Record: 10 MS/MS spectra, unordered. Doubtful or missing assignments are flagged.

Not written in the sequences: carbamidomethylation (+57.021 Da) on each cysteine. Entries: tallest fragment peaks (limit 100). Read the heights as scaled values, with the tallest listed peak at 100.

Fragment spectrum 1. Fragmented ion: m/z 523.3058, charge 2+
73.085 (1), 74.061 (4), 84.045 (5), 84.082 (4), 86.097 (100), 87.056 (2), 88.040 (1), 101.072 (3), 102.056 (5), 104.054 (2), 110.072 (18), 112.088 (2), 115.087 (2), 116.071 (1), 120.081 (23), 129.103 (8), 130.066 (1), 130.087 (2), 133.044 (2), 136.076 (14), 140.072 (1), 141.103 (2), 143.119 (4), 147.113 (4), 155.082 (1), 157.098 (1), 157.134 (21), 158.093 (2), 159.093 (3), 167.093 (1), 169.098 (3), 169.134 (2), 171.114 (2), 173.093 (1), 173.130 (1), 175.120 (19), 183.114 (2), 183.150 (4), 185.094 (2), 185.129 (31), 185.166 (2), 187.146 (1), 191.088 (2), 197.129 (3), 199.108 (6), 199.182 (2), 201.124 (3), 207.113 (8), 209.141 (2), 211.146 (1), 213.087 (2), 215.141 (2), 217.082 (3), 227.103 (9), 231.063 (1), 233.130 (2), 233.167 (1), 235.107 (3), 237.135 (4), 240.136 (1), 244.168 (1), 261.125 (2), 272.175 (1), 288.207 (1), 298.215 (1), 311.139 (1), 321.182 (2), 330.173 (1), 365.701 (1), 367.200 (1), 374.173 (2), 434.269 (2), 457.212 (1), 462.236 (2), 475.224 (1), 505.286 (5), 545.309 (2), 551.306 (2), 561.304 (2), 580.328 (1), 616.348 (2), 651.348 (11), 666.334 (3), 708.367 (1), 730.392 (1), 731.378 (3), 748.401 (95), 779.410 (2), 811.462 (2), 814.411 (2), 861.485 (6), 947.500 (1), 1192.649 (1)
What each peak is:
y1 +R: 175.120
y5: 651.348
y6 +P: 748.401
y7 +I: 861.485
b2 +AL: 185.129
b3 +I: 298.215
y1-17: 158.093
y6-18: 730.392
y6-17: 731.378
y6-18(2+): 365.701
a2: 157.134
internal-TV-28: 173.130
internal-TV-18: 183.114
internal-IP-28: 183.150
internal-PE-28: 199.108
internal-TV: 201.124
internal-IP: 211.146
internal-PE: 227.103
internal-PEF: 374.173
internal-PEFT: 475.224
immonium T: 74.061
immonium E-18: 84.045
immonium L/I: 86.097
immonium E: 102.056
immonium R-17: 112.088
immonium F: 120.081
Leading candidate: ALIPEFTVR, possible
Observed mass: 1044.597 Da

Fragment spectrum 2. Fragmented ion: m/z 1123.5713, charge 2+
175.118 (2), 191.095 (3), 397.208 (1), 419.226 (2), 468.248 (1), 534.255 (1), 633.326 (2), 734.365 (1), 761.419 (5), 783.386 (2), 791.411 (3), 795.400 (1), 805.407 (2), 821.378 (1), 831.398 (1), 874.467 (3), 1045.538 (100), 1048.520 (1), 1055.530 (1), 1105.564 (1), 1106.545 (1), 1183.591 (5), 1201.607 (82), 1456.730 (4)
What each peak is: none made
Leading candidate: no confident match
Observed mass: 2245.128 Da

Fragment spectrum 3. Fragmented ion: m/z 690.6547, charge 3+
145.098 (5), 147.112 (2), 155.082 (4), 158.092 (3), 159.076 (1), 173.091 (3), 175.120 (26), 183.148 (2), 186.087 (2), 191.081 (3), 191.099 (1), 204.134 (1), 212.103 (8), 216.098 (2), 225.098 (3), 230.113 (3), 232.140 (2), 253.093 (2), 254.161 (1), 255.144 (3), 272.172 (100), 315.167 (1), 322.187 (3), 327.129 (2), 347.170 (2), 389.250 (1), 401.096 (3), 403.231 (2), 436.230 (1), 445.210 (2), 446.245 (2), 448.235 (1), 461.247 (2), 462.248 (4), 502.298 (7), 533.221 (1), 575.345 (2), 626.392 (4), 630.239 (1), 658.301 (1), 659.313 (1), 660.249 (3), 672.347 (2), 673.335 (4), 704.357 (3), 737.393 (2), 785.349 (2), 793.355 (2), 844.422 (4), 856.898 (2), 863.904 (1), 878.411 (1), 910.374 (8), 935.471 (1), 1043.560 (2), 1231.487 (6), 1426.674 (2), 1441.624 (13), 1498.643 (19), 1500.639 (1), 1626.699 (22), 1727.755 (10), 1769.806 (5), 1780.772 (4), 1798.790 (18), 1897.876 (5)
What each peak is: none made
Leading candidate: no reliable match
Observed mass: 2068.942 Da

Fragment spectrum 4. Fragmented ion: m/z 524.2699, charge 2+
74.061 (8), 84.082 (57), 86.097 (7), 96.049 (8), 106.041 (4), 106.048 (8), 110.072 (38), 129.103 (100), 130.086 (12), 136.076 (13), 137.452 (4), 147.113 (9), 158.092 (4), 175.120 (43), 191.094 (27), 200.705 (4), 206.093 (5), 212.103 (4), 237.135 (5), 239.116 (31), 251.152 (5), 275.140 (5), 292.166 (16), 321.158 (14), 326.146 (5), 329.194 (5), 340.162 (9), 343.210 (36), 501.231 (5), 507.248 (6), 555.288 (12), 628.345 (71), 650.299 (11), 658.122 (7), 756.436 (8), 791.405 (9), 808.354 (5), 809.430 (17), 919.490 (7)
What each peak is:
y1 +R: 175.120
y3 +PA: 343.210
y7: 809.430
b2 +TH: 239.116
b3 +T: 340.162
y1-17: 158.092
a1: 74.061
immonium L/I: 86.097
immonium H: 110.072
Leading candidate: THTLHDPAR, unlikely
Observed mass: 1046.525 Da

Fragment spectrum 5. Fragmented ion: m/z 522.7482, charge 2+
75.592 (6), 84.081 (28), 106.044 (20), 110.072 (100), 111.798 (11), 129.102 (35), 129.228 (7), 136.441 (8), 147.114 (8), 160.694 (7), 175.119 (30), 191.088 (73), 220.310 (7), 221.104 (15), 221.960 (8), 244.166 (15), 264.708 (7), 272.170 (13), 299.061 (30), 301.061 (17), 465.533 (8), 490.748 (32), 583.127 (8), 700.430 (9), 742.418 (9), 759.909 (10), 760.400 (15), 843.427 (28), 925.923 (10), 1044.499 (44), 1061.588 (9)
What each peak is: none made
Leading candidate: unknown
Observed mass: 1043.482 Da

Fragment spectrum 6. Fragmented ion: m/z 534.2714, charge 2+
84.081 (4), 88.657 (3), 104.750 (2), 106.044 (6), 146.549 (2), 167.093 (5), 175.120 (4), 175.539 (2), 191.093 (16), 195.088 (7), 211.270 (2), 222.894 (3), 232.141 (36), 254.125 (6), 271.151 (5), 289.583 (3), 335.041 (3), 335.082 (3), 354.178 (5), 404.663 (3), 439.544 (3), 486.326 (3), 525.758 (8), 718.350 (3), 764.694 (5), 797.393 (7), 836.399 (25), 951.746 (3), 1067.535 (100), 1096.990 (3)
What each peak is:
y1 +R: 175.120
y2 +G: 232.141
y7: 797.393
b2 +NR: 271.151
b7: 836.399
b2-17: 254.125
precursor-17(2+): 525.758
precursor: 1067.535
internal-PQQ: 354.178
Leading candidate: NRPQQPDGR, possible
Observed mass: 1066.528 Da

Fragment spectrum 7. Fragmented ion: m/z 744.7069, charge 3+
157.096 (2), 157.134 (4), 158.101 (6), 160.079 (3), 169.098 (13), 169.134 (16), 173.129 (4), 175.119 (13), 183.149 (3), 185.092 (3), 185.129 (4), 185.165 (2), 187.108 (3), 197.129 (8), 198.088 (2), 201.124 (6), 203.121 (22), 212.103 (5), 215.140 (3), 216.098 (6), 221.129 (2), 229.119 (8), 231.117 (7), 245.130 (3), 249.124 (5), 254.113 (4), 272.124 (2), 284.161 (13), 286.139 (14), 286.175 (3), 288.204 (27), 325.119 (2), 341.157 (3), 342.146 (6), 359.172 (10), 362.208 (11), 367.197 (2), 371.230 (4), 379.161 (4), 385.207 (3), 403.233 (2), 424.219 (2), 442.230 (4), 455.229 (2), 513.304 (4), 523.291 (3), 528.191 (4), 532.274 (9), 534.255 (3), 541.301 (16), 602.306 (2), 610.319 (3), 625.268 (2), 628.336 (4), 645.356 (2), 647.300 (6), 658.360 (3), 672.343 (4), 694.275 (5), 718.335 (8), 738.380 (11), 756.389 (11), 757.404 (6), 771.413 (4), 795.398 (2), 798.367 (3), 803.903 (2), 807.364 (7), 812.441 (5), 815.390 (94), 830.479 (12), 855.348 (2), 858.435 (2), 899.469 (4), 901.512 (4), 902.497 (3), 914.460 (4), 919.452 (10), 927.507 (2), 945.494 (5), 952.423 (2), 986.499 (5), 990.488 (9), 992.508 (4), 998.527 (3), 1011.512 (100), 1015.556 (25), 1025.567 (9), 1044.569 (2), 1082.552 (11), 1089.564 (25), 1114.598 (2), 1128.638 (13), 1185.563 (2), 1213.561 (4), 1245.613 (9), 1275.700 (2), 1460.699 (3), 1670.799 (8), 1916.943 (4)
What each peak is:
y1 +R: 175.119
y2 +L: 288.204
y3 +D: 403.233
y4 +E: 532.274
y5 +D: 647.300
y6 +A: 718.335
y7 +P: 815.390
y8 +V: 914.460
y9 +P: 1011.512
y10 +A: 1082.552
y11 +Y: 1245.613
y13 +SQ: 1460.699
b2 +MV: 231.117
b7: 672.343
b8 +V: 771.413
b9 +S: 858.435
b10 +Q: 986.499
y7-17: 798.367
a2: 203.121
internal-GV: 157.096
internal-AP: 169.098
internal-VP-28: 169.134
internal-SL-28: 173.129
internal-PS: 185.092
internal-VS: 187.108
internal-VP: 197.129
internal-SQ-18: 198.088
internal-SL: 201.124
internal-SQ: 216.098
internal-DL: 229.119
internal-PSS-18: 254.113
internal-PSS: 272.124
internal-VPS: 284.161
internal-SQY: 379.161
internal-PSSL: 385.207
internal-PSSLG: 442.230
internal-PADED: 528.191
internal-PSSLGV: 541.301
Leading candidate: MVPSSLGVSQYAPVPADEDLR as its M+1 isotope, probable
Observed mass: 2231.099 Da (M+1 peak)

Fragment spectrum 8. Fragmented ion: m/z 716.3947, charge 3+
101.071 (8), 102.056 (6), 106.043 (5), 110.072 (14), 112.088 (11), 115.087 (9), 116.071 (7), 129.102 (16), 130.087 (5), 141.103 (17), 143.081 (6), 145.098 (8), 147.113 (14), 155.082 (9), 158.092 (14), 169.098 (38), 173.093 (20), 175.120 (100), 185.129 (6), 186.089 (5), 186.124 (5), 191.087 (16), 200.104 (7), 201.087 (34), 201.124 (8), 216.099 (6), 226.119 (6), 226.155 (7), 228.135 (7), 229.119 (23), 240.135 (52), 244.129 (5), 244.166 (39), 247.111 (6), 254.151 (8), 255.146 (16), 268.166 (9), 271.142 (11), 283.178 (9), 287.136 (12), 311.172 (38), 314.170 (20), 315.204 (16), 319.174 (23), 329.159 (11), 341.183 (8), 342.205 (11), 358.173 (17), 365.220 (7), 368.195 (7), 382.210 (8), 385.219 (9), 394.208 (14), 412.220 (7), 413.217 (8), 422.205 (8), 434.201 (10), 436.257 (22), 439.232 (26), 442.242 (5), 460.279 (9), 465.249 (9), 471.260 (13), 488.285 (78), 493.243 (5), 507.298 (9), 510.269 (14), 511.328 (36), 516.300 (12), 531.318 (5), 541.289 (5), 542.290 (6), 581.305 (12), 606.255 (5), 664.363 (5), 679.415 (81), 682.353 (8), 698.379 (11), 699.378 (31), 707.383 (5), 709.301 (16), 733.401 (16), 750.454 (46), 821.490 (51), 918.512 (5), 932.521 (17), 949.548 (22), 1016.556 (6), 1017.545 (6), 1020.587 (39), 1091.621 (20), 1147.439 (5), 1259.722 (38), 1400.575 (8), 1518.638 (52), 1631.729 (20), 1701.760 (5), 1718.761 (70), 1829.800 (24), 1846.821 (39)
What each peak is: none made
Leading candidate: unidentified
Observed mass: 2146.162 Da

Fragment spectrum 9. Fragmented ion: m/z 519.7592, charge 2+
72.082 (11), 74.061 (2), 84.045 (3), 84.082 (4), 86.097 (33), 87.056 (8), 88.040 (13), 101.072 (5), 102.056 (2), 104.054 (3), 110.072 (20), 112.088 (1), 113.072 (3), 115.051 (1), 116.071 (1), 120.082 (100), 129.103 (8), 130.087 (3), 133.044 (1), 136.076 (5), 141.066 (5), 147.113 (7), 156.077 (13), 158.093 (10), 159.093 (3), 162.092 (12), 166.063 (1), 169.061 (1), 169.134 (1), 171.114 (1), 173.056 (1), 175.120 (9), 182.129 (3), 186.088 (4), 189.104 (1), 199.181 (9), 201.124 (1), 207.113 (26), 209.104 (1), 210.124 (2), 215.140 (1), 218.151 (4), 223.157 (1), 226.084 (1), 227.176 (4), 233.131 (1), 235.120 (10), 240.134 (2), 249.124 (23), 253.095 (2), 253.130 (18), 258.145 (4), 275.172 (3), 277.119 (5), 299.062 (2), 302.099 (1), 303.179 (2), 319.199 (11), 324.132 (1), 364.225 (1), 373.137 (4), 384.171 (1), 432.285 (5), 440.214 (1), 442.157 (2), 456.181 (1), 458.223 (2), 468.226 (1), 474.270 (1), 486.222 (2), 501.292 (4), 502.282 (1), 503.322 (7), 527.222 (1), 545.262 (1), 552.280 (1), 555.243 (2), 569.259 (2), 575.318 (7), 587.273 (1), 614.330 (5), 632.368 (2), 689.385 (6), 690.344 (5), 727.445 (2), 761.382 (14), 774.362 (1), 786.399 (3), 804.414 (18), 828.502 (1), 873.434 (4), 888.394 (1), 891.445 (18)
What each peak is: none made
Leading candidate: unidentified
Observed mass: 1037.504 Da

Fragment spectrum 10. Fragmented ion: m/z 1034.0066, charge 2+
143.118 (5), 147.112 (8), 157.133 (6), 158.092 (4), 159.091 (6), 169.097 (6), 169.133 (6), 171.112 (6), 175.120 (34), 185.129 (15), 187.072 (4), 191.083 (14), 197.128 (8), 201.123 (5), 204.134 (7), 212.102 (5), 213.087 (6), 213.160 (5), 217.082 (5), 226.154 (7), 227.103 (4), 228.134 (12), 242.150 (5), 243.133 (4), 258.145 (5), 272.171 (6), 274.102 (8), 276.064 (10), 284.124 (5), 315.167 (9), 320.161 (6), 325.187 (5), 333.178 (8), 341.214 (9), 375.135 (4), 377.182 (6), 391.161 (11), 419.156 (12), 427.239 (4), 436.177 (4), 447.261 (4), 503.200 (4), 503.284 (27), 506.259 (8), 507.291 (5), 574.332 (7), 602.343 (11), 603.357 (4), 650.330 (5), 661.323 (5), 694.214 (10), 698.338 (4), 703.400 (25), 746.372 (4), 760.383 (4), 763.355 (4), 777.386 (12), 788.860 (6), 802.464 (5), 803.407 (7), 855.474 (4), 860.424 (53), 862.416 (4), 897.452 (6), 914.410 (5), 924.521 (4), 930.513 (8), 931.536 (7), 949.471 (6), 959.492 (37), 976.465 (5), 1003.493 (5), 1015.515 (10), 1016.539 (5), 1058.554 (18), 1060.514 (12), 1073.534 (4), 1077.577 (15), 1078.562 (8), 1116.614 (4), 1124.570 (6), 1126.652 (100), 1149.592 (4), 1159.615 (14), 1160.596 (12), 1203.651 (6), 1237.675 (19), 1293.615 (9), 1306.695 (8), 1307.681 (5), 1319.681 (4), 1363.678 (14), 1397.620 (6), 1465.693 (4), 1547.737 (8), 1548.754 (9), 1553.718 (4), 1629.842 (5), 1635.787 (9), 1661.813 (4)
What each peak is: none made
Leading candidate: not identified
Observed mass: 2065.999 Da

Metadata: Material from Streptomyces rimosus subsp. rimosus was analysed. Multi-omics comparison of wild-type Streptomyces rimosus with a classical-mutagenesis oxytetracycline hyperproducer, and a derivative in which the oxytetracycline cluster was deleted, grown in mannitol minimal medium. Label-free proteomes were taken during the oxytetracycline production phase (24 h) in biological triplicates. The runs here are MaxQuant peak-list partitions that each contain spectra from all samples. Proteolytic enzyme: trypsin. Acquisition was done on Q Exactive HF. Where isotope peaks gave a fragment's charge, it was converted to its singly charged m/z.